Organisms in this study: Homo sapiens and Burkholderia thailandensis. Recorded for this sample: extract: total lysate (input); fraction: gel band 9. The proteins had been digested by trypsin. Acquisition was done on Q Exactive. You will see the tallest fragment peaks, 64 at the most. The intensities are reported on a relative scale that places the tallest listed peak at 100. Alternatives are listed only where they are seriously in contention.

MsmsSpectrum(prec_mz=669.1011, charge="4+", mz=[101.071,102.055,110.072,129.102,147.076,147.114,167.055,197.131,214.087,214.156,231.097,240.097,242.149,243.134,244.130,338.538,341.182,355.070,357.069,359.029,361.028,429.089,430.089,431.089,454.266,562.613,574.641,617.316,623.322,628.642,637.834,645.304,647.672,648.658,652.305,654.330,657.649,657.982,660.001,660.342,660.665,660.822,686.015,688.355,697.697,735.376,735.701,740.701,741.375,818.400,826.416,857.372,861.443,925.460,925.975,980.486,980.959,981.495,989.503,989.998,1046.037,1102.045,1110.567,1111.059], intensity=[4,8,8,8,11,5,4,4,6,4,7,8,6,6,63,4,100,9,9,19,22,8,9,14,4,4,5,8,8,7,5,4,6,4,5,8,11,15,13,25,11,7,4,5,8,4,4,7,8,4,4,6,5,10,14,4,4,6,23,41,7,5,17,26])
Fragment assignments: 147.076 = y1, 244.130 = y2, 341.182 = y3, 454.266 = y4, 242.149 = b2, 688.355 = b6, 925.460 = b16^2, 617.316 = b16^3, 989.503 = b17^2, 660.001 = b17^3, 1046.037 = b18^2, 697.697 = b18^3, 1110.567 = b19^2, 740.701 = b19^3, 637.834 = b11-18^2, 980.486 = b17-18^2, 1102.045 = b19-17^2, 214.156 = a2, 243.134 = internal IE, 101.071 = Q immonium, 102.055 = E immonium, 110.072 = H immonium, 989.998 = b17^2 13C, 1111.059 = b19^2 13C
Leading candidate: LQTHAHEPIKHQQTAEQIELPPQ, probability 90%
Modifications: none | Formula: C117H185N35O37 | Backbone bonds with an ion: 9 of 22 | Protein: Ribosome hibernation promoting factor (raiA, A0AAW9D015) | Neutral mass: 2672.375 Da | Residues whose order the peaks leave open: L1-Q2, T3-H6, E7-E16